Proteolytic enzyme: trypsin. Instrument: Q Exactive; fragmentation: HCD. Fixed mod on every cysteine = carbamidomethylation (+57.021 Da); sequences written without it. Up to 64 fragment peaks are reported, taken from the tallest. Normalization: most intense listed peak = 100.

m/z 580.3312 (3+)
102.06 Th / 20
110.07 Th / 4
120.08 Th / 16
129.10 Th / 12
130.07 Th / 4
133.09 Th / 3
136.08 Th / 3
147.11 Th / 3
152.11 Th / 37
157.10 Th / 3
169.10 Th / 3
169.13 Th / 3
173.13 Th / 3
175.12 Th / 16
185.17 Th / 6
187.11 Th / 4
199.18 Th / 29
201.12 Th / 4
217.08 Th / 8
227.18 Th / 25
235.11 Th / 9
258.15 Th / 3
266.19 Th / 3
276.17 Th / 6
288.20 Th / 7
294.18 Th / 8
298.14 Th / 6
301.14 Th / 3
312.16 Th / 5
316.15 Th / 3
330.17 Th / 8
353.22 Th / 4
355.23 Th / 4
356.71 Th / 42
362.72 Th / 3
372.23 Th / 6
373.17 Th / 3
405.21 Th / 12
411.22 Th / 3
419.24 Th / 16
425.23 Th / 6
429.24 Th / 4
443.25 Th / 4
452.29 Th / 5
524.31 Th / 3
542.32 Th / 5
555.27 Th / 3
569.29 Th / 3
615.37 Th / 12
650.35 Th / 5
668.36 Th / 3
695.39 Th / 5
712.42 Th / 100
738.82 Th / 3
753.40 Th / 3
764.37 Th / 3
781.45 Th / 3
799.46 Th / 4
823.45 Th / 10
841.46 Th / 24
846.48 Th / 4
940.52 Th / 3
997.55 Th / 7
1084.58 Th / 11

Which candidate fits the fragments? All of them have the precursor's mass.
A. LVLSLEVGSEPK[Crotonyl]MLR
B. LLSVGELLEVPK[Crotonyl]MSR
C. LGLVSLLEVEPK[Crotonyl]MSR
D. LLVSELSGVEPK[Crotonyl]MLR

Best fit: D
Tally of matched b and y ions: 8 for A, 3 for B, 1 for C and 13 for D.

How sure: 99%
Fragment assignments:
175.12 y1
288.20 y2
419.24 y3
615.37 y4
712.42 y5
356.71 y5^2
841.46 y6
940.52 y7
997.55 y8
1084.58 y9
227.18 b2
542.32 b5
799.46 b8
695.39 y5-NH3
823.45 y6-H2O
524.31 b5-H2O
781.45 b8-H2O
199.18 a2
129.10 internal GV-CO
157.10 internal GV
169.10 internal VS-H2O
173.13 internal LS-CO
187.11 internal VS
201.12 internal LS
217.08 internal SE
258.15 internal LSG
266.19 internal PK[Crotonyl]-CO
294.18 internal PK[Crotonyl]
298.14 internal VSE-H2O
312.16 internal SEL-H2O
316.15 internal VSE
330.17 internal SEL
373.17 internal SGVE
429.24 internal LVSE
102.06 imm E